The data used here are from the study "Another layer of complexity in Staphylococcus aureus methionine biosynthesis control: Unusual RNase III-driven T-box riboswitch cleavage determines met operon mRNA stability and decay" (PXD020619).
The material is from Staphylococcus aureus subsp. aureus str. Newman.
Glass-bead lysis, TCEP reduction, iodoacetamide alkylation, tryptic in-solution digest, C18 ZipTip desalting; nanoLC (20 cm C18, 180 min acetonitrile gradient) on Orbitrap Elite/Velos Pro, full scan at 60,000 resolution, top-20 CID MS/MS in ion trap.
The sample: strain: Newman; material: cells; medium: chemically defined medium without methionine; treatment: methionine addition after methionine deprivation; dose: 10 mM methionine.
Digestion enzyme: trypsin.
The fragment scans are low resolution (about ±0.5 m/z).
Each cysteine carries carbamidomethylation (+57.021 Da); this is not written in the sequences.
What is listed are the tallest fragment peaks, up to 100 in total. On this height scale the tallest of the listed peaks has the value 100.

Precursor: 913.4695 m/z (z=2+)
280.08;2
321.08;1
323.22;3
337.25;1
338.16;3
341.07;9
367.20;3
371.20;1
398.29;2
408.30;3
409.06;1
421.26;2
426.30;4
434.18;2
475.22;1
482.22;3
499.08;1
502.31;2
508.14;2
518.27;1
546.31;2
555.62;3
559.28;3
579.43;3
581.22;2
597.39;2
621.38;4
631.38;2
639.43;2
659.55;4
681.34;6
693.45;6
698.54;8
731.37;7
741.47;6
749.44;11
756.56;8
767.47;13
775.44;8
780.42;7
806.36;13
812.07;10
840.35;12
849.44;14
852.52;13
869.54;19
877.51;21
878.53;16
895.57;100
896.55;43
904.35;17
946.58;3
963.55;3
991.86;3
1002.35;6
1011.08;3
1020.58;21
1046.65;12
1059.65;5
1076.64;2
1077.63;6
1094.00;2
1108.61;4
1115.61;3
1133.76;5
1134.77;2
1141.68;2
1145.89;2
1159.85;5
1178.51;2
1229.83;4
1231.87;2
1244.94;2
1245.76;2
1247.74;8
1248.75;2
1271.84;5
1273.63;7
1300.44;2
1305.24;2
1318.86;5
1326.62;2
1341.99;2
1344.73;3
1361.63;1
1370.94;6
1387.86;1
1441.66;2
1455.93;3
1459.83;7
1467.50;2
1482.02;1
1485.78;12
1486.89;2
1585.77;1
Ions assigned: 323.22: y3-18, 341.07: y3, 371.20: b3, 579.43: b5, 693.45: b6, 731.37: y7-18, 749.44: y7, 806.36: b7, 812.07: b15^2+, 840.35: b16^2+, 904.35: prec-18^2+, 963.55: y9, 1020.58: y10, 1059.65: b10-18, 1077.63: b10, 1115.61: y11-18, 1133.76: y11, 1247.74: y12, 1248.75: y12 13C, 1271.84: b12, 1318.86: y13, 1455.93: y14, 1485.78: b14, 1486.89: b14 13C
Candidates, best first: {"(+26.02)-SKEHANIGTIGHVDHGK": "75%"}